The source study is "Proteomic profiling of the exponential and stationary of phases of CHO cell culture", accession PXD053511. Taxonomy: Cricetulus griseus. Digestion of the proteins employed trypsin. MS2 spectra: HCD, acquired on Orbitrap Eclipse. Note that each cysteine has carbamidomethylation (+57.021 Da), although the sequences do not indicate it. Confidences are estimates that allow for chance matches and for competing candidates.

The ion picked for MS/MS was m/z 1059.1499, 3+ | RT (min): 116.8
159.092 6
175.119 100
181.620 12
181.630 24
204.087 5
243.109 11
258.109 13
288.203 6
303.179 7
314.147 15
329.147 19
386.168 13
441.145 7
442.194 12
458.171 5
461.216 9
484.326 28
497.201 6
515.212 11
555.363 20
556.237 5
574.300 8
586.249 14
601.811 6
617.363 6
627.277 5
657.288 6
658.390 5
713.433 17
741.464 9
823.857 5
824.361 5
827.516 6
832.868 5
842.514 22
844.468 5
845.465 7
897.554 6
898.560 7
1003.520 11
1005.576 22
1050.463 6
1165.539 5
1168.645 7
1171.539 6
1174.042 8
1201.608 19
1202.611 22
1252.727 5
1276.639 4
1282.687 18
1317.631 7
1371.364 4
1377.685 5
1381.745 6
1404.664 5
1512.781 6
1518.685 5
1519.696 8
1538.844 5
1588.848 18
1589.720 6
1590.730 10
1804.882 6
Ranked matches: {"[Formyl]-TQAGEAAGGWTGQETLADSDPEMWELLQR": "35%"}
Observed mass: 3174.428 Da
Peak assignments:
y1: 175.119
y9 iso1: 1202.611
b3: 329.147
y9: 1201.608
b6: 586.249
b2: 258.109
b4: 386.168
b5: 515.212
y13 iso1: 1590.730
y12 iso1: 1519.696
y2: 303.179
b7: 657.288
y13: 1589.720
b5-H2O: 497.201
Imm-W: 159.092
y5: 658.390
y12: 1518.685
y6: 844.468